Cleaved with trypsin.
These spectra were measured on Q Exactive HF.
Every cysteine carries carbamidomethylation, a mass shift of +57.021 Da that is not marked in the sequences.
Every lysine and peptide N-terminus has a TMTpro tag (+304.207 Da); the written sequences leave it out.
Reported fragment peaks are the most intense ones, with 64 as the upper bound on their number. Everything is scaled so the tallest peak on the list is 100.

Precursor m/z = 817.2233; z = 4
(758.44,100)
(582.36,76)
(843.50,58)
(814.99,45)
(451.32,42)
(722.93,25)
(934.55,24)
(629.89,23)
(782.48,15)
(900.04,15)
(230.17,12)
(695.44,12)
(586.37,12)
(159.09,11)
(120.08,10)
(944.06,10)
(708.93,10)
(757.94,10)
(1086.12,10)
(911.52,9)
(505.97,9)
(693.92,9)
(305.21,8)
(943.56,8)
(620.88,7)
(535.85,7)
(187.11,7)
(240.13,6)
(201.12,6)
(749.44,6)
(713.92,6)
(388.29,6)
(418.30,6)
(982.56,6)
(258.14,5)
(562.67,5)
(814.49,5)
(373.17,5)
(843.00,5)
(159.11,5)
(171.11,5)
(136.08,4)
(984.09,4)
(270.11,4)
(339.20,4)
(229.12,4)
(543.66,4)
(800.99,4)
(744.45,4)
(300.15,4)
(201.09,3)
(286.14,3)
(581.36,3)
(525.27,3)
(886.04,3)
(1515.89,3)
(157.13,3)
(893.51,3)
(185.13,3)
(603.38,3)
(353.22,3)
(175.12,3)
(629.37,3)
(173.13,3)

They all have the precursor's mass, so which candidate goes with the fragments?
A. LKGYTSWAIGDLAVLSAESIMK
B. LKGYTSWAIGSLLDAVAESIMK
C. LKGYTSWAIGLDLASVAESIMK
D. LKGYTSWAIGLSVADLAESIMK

Answer: D

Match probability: 99%
Identified fragments:
b8++	758.44
y2	582.36
b10++	843.50
b9++	814.99
y1	451.32
b7++	722.93
b12-H2O++	934.55
b6++	629.89
y4	782.48
b11++	900.04
y3	695.44
b5++	586.37
W immonium	159.09
b12++ isotope	944.06
b15++	1086.12
y5	911.52
whole tag	305.21
b12++	943.56
b6-H2O++	620.88
b4++	535.85
int. SV	187.11
int. GLS-H2O	240.13
int. LS	201.12
b8-H2O++	749.44
b7-H2O++	713.92
b1	418.30
y6	982.56
int. GLS	258.14
int. SVAD	373.17
int. SV-CO	159.11
int. IG	171.11
Y immonium	136.08
b13-H2O++	984.09
int. DL	229.12
int. ADL	300.15
int. AE	201.09
int. VAD	286.14
b8	1515.89
int. AI-CO	157.13
y5-H2O	893.51
int. AI	185.13
int. LS-CO	173.13